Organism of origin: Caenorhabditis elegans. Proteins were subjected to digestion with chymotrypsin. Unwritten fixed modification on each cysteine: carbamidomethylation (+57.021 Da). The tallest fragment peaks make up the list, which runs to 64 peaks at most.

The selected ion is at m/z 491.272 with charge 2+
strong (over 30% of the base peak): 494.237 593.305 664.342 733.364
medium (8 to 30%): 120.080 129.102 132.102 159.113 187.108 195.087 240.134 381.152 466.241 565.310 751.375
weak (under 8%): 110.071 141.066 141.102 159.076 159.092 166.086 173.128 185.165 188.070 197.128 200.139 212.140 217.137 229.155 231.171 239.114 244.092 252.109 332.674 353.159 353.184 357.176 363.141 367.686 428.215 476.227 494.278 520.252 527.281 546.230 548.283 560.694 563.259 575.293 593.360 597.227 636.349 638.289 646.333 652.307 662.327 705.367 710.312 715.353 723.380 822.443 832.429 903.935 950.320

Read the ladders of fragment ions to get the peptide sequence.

At charge 2+, a precursor m/z of 491.272 gives a neutral mass of 980.529 Da.

b series, N-terminal residue first, counted from a proton (1.007):
b2 195.087: +194.080 = a gap, perhaps G + H
b3 252.109: +57.022 = G
b4 381.152: +129.043 = E
b5 494.237: +113.085 = L/I
b6 593.305: +99.068 = V
b7 664.342: +71.037 = A
b8 751.375: +87.033 = S
Step from the final b ion to the whole peptide (MH+ - H2O): 212.15 = a gap, perhaps L/I + V

These singly charged ions give only part of the sequence: <194.080>GELVAS<212.15>. L is written for L/I.

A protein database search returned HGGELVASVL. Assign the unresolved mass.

The gap of 194.080 is HG, calculated 194.080.
The gap of 212.15 is VL, calculated 212.152.
Total: 980.529 Da calculated, 980.529 Da from the precursor.

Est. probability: 99%
Marked peaks:
110.071	Imm-H
132.102	y1
141.066	AS-H2O internal
159.076	AS internal
159.113	SV-CO internal
187.108	SV internal
195.087	b2
231.171	y2
244.092	GGE internal
252.109	b3
332.674	b7(2+)
353.159	a4
357.176	GGEL internal
363.141	b4-H2O
381.152	b4
466.241	a5
476.227	b5-H2O
494.237	b5
565.310	a6
575.293	b6-H2O
593.305	b6
636.349	a7
646.333	b7-H2O
664.342	b7
723.380	a8
733.364	b8-H2O
751.375	b8
832.429	b9-H2O